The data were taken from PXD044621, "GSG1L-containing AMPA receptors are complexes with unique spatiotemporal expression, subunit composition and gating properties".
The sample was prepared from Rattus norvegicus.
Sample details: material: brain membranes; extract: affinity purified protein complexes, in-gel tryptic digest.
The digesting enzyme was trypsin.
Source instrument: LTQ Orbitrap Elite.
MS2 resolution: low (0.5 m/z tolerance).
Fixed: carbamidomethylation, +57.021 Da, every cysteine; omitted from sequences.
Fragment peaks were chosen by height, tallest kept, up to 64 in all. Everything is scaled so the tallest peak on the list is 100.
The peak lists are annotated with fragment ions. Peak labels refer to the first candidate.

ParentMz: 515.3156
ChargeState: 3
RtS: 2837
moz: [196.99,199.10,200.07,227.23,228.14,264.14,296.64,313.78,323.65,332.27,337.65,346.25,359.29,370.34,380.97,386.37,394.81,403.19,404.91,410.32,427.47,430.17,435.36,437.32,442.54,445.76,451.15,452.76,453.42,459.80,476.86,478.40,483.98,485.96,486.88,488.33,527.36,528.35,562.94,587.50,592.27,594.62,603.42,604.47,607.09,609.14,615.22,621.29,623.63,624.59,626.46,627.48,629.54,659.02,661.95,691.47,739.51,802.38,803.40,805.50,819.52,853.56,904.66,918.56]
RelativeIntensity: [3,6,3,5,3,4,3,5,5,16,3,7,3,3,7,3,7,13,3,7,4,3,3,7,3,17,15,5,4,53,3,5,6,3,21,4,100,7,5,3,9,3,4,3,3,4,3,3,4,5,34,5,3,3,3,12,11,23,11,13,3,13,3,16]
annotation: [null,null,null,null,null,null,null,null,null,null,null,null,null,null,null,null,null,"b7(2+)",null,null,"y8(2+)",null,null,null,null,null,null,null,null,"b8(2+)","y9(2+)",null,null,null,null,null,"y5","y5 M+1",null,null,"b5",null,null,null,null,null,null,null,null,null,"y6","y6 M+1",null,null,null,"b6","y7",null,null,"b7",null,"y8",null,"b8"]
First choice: AIHNK(fo)VNIVPVIAK
Conf.: 45%
Other possibilities: (fo)-AIHNKVNIVPVIAK, probability 40%; anything else, probability 15%
Localization is not certain.
Neutral mass: 1542.925 Da